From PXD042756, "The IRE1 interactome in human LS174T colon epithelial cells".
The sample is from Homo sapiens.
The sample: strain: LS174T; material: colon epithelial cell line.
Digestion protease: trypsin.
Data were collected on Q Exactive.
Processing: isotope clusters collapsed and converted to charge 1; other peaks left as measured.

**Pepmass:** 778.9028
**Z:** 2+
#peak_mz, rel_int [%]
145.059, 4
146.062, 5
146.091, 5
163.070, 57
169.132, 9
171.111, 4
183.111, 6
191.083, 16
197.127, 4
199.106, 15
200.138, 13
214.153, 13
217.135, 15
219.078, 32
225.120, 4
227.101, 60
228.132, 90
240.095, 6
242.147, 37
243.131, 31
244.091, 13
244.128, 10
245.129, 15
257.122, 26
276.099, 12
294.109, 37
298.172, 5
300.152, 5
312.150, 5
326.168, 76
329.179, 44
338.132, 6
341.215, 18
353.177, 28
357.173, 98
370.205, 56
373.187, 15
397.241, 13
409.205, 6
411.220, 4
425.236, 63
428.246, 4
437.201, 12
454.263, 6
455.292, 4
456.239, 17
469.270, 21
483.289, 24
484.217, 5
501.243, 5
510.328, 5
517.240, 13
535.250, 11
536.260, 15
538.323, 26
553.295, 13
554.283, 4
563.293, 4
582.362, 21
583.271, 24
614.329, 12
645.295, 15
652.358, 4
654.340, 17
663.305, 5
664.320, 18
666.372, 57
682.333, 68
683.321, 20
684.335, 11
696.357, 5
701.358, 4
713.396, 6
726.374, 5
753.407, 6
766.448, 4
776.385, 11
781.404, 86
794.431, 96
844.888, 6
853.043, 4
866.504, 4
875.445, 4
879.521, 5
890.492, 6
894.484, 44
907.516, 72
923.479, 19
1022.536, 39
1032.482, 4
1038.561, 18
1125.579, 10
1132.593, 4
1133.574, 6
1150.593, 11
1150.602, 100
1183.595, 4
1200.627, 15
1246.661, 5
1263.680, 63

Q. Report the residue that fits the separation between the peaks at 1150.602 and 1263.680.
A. The gap equals 113.078 and corresponds to leucine or isoleucine (L/I), which has a residue mass of 113.084.

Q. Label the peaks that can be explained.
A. y2+ +SG (163.070) | y3+ +M (294.109) | y5+ +QL (535.250) | y6+ +Q (663.305) | y7+ +L (776.385) | y11+ (1200.627) | b3+ +GGL (228.132) | b4+ +E (357.173) | b6+ +PE (583.271) | b7+ +V (682.333) | b8+ +V (781.404) | b9+ +L (894.484) | b10+ +Q (1022.536) | b11+ +Q (1150.602) | b12+ +L (1263.680) | y2-H2O+ (145.059) | y3-H2O+ (276.099) | y5-H2O+ (517.240) | y6-H2O+ (645.295) | y11-NH3+ (1183.595) | b7-H2O+ (664.320) | b11-H2O+ (1132.593) | b11-NH3+ (1133.574) | b12-NH3+ (1246.661) | a3+ (200.138) | a4+ (329.179) | a7+ (654.340) | a8+ (753.407) | int GL (171.111) | int MS-CO (191.083) | int EP-CO (199.106) | int LQ-CO (214.153) | int LM-CO (217.135) | int MS (219.078) | int LE-H2O (225.120) | int EP (227.101) | int LQ (242.147) | int LE (243.131) | int LM (245.129) | int QQ (257.122) | int GLE (300.152) | int PEV (326.168) | int VLQ (341.215) | int LQQ (370.205) | int QLM (373.187) | int PEVV (425.236) | int VLQQ (469.270) | int LQQL (483.289) | int QQLM (501.243) | int PEVVLQ (666.372)

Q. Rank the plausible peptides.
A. GGLEPEVVLQQLMSG
Est. probability: 0.99

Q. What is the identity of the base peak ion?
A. Peak m/z 1150.602 -> b11+: the first 11 residues (GGLEPEVVLQQ), charge 1+.

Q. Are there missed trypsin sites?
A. No missed cleavages.

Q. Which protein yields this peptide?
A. Serine/threonine-protein kinase/endoribonuclease IRE2 (ERN2, Q76MJ5), residues 610 to 624.

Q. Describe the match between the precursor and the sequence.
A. Calculated m/z 778.9031 implies an error of -0.4 ppm.